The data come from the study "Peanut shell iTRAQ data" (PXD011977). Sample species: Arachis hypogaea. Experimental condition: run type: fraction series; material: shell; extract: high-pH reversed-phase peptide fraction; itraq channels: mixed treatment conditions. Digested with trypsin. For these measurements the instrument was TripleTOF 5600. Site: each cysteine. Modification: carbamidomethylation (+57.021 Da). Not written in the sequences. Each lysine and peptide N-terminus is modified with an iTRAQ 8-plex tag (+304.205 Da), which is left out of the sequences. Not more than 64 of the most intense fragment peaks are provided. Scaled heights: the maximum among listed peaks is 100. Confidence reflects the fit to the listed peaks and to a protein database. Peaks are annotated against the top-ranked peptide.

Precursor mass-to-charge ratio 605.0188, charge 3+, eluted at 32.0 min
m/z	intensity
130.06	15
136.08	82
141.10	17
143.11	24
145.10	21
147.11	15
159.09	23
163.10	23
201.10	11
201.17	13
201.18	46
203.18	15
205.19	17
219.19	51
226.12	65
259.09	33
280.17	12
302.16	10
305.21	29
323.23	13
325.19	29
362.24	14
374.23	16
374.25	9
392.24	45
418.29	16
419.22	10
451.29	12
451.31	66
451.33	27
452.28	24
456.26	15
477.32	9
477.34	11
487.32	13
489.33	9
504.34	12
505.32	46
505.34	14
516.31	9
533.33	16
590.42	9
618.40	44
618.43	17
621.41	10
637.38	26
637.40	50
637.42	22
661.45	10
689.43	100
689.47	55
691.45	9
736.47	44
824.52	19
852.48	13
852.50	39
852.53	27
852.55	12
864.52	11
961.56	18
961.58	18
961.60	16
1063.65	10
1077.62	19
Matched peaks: y1+ 451.31 | y2+ 637.40 | y3+ 736.47 | y4+ 864.52 | y5+ 961.58 | b1+ 392.24 | b2+ 505.32 | b3+ 618.40 | b4+ 689.43 | b5+ 852.50 | b7+ 1077.62 | b2-H2O+ 487.32 | a2+ 477.34 | a3+ 590.42 | a4+ 661.45 | a5+ 824.52 | internal PQV 325.19 | Y immonium 136.08 | W immonium 159.09 | cleaved tag 305.21
Rank 1: SIIAYPQVWK - near certain, 99%
Modified residues: only the fixed ones
Molecular formula: C73[13C]14H137N19[15N]2O20
Precursor error: -22.8 ppm
Matched intensity: 45%
Bonds covered: 9 of 9
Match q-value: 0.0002
Order not shown by the fragments: none